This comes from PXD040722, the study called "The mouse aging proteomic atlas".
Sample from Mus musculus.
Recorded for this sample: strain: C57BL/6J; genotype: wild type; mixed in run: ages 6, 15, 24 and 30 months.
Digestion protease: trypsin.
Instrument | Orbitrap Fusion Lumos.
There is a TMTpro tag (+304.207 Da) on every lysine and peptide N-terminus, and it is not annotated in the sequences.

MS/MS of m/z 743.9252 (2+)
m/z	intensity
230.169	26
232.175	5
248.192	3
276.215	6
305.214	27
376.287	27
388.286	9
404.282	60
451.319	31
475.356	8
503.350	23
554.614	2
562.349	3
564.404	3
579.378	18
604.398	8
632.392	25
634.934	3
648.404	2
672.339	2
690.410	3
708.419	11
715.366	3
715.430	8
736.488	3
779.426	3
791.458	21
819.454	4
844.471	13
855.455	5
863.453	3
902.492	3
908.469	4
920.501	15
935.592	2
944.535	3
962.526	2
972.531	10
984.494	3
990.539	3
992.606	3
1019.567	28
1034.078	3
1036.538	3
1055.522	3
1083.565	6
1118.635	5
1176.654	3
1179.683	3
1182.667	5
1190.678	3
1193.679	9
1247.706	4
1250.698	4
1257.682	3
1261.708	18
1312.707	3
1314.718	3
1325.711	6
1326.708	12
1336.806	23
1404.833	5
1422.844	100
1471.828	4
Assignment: VVEM[+15.9949]EQK (secure)
Modified residues: oxidation on M4; Monoisotopic mass: 1485.8358 Da; Precursor mass error: +0.0 ppm; Precursor neutral mass: 1485.836 Da
Identified fragments: 404.282 b1, 451.319 y1, 1019.567 y6-64, 376.287 a1, 305.214 intact tag, 632.392 b3, 503.350 b2, 791.458 y4-64, 579.378 y2, 920.501 y5-64, 844.471 b5-64, 708.419 y3, 972.531 b6-64, 475.356 a2, 715.430 b4-64, 604.398 a3, 1083.565 y6, 855.455 y4, 908.469 b5, 690.410 y3-18, 562.349 y2-17, 779.426 b4, 984.494 y5